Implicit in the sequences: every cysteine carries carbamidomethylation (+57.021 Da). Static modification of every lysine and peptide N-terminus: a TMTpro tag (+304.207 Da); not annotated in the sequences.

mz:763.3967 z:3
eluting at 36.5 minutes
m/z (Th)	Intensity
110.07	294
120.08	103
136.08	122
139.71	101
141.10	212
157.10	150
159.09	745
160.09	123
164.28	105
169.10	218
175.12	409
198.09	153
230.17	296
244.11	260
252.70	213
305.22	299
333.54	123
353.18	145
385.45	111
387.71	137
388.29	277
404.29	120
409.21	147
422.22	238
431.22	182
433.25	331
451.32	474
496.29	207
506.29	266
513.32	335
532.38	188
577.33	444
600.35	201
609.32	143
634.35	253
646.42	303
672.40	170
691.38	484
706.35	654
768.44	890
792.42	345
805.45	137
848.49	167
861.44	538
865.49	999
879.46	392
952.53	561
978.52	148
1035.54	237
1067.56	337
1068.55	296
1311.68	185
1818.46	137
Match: NSAGGTSVGWDSPPASPLQR 99%
Elemental formula: C92[13C]7H155N27[15N]2O33; Monoisotopic mass: 2287.1518 Da; Matched intensity: 63%; Backbone bonds with an ion: 15 of 19; Species: Mus musculus; Precursor neutral mass: 2287.168 Da
Peaks accounted for: 865.49 y(8) | 768.44 y(7) | 159.09 imm W | 952.53 y(9) | 861.44 b(7)-H2O | 691.38 b(5) | 577.33 b(3) | 175.12 y(1) | 879.46 b(7) | 792.42 b(6) | 1067.56 y(10) | 513.32 y(4) | 433.25 y(8)^2+ | 305.22 intact tag | 506.29 b(2) | 244.11 internal GW | 634.35 b(4) | 1035.54 b(9) | 169.10 internal PA | 141.10 internal PA-CO | 496.29 y(4)-NH3 | 600.35 y(5) | 157.10 internal VG | 978.52 b(8) | 353.18 internal SPPA | 160.09 imm W 13C

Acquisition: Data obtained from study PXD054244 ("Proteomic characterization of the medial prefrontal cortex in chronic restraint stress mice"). Sample organism: Mus musculus. Protease: trypsin. Analysis was carried out on Orbitrap Fusion Lumos.